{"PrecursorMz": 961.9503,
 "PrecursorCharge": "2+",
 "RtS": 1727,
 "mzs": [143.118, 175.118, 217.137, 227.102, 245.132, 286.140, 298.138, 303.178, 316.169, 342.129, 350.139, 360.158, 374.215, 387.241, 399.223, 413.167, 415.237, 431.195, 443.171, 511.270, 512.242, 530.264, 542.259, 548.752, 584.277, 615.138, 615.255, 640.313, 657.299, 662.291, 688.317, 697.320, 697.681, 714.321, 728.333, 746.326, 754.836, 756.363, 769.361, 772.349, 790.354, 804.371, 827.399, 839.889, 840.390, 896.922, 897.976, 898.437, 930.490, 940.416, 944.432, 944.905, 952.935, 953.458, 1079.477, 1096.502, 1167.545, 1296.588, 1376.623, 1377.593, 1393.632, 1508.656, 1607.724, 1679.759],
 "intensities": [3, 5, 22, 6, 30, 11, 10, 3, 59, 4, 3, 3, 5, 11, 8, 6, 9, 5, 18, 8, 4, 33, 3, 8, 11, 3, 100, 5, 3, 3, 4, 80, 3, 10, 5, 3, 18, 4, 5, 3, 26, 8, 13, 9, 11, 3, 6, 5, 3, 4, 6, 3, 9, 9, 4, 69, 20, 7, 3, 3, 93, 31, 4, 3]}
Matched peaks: 175.118 y1, 303.178 y2, 374.215 y3, 511.270 y4, 640.313 y5, 769.361 y6, 1096.502 y9, 548.752 y9 2+, 1167.545 y10, 584.277 y10 2+, 1296.588 y11, 1393.632 y12, 697.320 y12 2+, 1508.656 y13, 754.836 y13 2+, 1607.724 y14, 804.371 y14 2+, 839.889 y15 2+, 245.132 b2, 316.169 b3, 415.237 b4, 530.264 b5, 756.363 b7, 827.399 b8, 1079.477 y9-NH3, 1376.623 y12-NH3, 688.317 y12-H2O 2+, 746.326 y13-NH3 2+, 217.137 a2, 387.241 a4, 952.935 prec-H2O 2+, 227.102 internal PE, 286.140 internal AVD, 298.138 internal PEA, 342.129 internal DPE, 399.223 internal LAVD, 413.167 internal DPEA, 840.390 y15 2+ iso1
Peptide: MLAVDPEAPTEEEHAQR
ID confidence: confident
Competing matches: n/a
Modified residues: none
Calculated mass: 1921.8840 Da
Explained intensity: 73%
Backbone bonds with an ion: 13 of 16
Observed mass: 1921.886 Da

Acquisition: Experimental condition: run type: standard. Precursors were fragmented using HCD. Material: synthetic peptides.